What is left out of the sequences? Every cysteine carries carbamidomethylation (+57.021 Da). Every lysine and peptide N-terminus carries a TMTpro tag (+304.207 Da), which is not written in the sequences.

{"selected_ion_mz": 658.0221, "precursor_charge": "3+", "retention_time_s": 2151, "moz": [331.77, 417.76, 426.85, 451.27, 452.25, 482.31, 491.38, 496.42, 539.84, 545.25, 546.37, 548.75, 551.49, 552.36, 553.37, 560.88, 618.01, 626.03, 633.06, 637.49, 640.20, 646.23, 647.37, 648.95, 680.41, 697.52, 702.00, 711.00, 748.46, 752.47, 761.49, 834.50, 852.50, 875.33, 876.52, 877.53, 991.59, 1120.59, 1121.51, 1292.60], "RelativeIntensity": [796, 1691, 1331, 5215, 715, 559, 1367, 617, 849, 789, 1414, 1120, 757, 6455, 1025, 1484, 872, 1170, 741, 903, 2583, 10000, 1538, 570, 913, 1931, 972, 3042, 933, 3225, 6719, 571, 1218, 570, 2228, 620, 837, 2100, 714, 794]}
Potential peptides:
- GALTTQDEN(deam)GQTK (high, 95%)
Mods: deamidation on N9 | Monoisotopic mass: 1971.0406 Da | Precursor error: +2.0 ppm | Cleavages seen: 8 of 12 | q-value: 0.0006 | Protein: A-kinase anchor protein 8-like (AKAP8L, Q9ULX6) | Location: 350-362 | Protein's organism: Homo sapiens | Neutral mass: 1971.044 Da
Peak assignments: 426.85 y5 2+ | 451.27 y1 | 452.25 y1 iso1 | 482.31 y6-H2O 2+ | 491.38 y6 2+ | 496.42 b7 2+ | 539.84 y7-H2O 2+ | 546.37 b3 | 548.75 y7 2+ | 552.36 y2 | 553.37 y2 iso1 | 560.88 b8 2+ | 680.41 y3 | 702.00 b11-H2O 2+ | 711.00 b11 2+ | 748.46 b5 | 752.47 b12-H2O 2+ | 761.49 b12 2+ | 834.50 y5-H2O | 852.50 y5 | 876.52 b6 | 877.53 b6 iso1 | 991.59 b7 | 1120.59 b8 | 1121.51 b8 iso1 | 1292.60 b10

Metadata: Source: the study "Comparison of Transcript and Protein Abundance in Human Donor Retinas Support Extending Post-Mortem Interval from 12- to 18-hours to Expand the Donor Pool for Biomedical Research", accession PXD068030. The origin of the sample is Homo sapiens. Sample conditions: material: retina (macular punch inferior to fovea); mixed in multiplex: post-mortem interval 12 h and 18 h, 7 donors; fraction: high pH fraction 21% acetonitrile. Enzymatic digestion was performed using trypsin. Run on Orbitrap Eclipse, fragmented with CID. Low-resolution MS/MS; allow 0.5 m/z on fragment masses.